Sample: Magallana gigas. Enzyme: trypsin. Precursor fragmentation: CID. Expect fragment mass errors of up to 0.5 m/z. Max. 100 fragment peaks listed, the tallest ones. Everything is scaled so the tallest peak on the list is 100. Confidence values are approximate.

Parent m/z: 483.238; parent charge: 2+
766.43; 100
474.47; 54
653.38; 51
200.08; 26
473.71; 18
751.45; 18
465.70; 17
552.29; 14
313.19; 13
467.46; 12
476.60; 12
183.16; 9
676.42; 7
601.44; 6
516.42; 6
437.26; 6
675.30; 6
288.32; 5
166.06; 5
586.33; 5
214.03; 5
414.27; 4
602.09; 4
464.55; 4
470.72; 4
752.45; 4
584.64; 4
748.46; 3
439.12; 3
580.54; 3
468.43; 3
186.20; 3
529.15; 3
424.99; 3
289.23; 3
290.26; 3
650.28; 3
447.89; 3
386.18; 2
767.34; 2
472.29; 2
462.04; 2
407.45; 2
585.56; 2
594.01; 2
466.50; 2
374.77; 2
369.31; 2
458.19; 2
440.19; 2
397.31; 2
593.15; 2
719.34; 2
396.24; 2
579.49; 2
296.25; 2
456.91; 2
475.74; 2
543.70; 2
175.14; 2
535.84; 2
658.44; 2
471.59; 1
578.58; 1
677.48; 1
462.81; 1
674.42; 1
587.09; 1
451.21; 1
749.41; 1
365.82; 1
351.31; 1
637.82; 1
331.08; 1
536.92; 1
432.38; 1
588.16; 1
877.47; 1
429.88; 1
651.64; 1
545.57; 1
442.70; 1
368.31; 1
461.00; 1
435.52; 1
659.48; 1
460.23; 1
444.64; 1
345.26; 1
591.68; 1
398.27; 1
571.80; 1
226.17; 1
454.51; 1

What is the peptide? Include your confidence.
AQLTDFDR
Est. probability: 99%

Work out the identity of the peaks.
[(437.26, "y3"), (552.29, "y4"), (653.38, "y5"), (766.43, "y6"), (447.89, "y7^2+"), (200.08, "b2"), (313.19, "b3"), (414.27, "b4"), (529.15, "b5"), (676.42, "b6"), (748.46, "y6-18"), (183.16, "b2-17"), (474.47, "precursor-18^2+"), (677.48, "b6 M+1"), (767.34, "y6 M+1")]

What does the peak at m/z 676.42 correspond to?
m/z: 676.42 | Ion: b6 | Description: the first 6 residues (AQLTDF), charge 1+

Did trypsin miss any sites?
None present.

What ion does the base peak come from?
m/z 766.43: y6, the last 6 residues (LTDFDR), charge 1+.